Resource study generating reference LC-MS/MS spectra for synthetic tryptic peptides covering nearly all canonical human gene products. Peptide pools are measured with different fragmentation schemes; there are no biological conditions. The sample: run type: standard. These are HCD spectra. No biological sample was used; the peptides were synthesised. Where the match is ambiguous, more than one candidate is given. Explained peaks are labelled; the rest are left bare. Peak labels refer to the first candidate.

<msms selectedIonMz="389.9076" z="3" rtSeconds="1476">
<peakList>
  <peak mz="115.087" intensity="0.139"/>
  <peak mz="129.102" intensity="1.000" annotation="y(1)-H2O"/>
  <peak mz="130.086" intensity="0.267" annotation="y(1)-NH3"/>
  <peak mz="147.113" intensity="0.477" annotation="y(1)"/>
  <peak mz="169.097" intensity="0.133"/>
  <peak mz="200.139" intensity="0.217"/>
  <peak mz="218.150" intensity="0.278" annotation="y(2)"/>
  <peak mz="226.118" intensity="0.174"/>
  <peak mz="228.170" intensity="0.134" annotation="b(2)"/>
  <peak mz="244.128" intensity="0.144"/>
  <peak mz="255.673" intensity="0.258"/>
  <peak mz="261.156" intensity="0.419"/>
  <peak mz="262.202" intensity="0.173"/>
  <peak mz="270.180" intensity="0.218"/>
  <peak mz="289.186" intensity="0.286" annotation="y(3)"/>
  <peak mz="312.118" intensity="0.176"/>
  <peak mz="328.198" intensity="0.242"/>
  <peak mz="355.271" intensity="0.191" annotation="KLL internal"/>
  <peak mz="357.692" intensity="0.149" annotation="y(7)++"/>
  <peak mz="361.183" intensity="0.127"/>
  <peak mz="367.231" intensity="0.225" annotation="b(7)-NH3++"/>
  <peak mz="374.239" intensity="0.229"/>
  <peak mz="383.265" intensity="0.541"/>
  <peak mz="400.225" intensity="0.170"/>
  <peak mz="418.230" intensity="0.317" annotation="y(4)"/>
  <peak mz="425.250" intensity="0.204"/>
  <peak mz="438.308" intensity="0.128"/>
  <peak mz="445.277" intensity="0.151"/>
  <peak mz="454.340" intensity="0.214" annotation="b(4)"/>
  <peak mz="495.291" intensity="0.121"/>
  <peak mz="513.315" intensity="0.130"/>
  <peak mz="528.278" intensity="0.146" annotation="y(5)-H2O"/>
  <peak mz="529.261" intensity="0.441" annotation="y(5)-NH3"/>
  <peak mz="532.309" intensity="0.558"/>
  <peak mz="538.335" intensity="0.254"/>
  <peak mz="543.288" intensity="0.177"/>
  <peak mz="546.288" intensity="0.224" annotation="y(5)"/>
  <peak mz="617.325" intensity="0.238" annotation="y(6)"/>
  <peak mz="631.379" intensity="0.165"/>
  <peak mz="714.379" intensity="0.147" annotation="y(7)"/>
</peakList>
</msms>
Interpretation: VKLLPAQEAAK
Confidence in the match: 99%
Not ruled out: none in contention
Chemical formula: C53H94N14O15
Precursor error: -1.1 ppm
Matched intensity: 47%
Stretches of unproven order: V1-K2
Probable co-eluting peptide: AKQPLVSALNK/3 at m/z 390.24, with b(2) 200.139, y(2) 261.156, b(3) 328.198, y(3) 374.239, b(4) 425.250, y(4) 445.277, y(5) 532.309, b(5) 538.335, y(6) 631.379